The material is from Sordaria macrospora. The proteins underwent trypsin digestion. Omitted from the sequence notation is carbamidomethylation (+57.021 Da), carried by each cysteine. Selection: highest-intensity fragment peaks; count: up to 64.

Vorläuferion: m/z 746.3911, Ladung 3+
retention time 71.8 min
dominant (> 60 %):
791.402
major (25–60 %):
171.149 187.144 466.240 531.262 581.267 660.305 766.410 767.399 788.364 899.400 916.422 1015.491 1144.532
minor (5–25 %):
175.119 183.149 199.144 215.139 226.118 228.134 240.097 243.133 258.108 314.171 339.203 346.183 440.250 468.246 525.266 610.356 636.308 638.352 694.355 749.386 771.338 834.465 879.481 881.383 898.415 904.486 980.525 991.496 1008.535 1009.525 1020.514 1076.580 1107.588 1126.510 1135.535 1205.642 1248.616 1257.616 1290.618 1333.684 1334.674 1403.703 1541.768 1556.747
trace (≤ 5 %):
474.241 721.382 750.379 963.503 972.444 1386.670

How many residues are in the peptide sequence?
Peptide length = 20 residues.

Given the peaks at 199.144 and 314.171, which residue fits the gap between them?
The gap equals 115.027 and corresponds to aspartate (D), which has a residue mass of 115.027.

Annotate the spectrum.
  791.40 y7
  466.24 y4
  171.15 a2
  581.27 y5
  468.25 internal-QEIP
  1333.68 b12
  175.12 y1
  199.14 b2
  694.36 y6
  1290.62 y11
  1403.70 y12
  1076.58 b10
  904.49 y8
  314.17 b3

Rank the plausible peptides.
VVDANVVHLEQEIPLN(deam)GSFR
Estimated confidence: almost certain
Other candidates: none close

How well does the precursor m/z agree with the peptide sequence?
m/z calculated: 746.3902. Resulting error: +1.2 ppm.

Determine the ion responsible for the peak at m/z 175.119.
Identity of m/z 175.119: y1 - the last residue (R), charge 1+.

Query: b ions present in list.
b2, b3, b10 and b12.

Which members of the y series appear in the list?
y1, y4, y5, y6, y7, y8, y11 and y12.